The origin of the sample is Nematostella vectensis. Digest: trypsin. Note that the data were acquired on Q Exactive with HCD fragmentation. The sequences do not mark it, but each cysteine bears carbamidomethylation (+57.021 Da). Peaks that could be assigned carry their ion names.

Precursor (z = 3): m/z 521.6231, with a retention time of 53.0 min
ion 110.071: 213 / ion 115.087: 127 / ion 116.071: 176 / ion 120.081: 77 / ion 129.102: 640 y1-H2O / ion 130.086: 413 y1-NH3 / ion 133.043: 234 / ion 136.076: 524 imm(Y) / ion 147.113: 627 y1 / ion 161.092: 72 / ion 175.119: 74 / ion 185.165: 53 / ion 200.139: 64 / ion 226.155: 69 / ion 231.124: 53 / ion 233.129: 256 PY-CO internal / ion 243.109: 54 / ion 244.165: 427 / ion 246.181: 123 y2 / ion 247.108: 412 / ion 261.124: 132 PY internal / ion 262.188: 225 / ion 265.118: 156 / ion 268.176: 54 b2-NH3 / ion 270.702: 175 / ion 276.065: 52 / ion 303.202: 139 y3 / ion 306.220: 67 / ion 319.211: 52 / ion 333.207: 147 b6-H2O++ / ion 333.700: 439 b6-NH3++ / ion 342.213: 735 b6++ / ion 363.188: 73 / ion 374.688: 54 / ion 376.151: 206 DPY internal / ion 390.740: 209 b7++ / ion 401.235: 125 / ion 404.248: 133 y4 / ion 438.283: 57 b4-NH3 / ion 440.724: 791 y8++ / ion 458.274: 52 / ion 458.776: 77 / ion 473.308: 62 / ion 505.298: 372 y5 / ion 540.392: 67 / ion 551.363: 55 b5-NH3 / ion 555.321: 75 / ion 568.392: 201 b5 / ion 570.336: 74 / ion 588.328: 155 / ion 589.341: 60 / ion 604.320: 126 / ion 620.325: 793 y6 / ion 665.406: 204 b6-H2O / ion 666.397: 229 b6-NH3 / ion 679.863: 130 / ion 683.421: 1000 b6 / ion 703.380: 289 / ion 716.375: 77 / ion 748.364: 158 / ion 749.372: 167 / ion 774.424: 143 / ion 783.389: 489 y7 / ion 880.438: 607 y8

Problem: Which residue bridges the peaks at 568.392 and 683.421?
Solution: Observed 115.029, residue mass 115.027, matched to aspartate (D).

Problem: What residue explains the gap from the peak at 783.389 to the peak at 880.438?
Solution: For a gap of 97.049, the match is proline (P), with residue mass 97.053.

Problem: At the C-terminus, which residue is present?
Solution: Lysine, K.

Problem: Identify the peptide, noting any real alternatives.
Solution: KRLGLDPYDTTGVK
Assignment confidence: 99%
Other possibilities: nothing close